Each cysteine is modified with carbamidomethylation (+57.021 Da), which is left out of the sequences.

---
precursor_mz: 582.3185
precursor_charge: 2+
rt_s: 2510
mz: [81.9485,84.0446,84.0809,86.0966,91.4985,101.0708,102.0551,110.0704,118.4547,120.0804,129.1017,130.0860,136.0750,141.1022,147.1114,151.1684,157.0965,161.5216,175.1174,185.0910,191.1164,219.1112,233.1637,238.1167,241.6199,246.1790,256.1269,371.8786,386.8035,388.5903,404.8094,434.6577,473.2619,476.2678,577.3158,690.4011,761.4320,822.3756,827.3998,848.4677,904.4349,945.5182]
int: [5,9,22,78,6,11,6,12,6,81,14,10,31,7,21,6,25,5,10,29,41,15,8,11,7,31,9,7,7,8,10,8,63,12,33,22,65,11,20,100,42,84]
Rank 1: FAPSAITTEVK
Estimated confidence: firm
Competing matches: none found
Molecular formula: C53H86N12O17
Calculated mass: 1162.6234 Da
Error: -0.8 ppm
Intensity explained: 77%
Bonds covered: 8 of 10
Cleavage: one end was not made by the enzyme
Fragment annotation:
E-H2O immonium: 84.0446
K-NH3 immonium: 84.0809
L/I immonium: 86.0966
E immonium: 102.0551
F immonium: 120.0804
y_1-H2O+: 129.1017
y_1-NH3+: 130.0860
y_1+: 147.1114
internal PS-CO: 157.0965
internal PS: 185.0910
a_2+: 191.1164
b_2+: 219.1112
internal APS-H2O: 238.1167
y_2+: 246.1790
internal APS: 256.1269
y_9++: 473.2619
y_4+: 476.2678
y_5+: 577.3158
y_6+: 690.4011
y_7+: 761.4320
y_8+: 848.4677
y_9+: 945.5182

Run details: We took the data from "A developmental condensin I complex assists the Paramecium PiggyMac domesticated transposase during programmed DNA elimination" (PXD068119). Organism(s): Paramecium tetraurelia. Protein cleavage by trypsin. Acquisition was done on timsTOF Pro 2.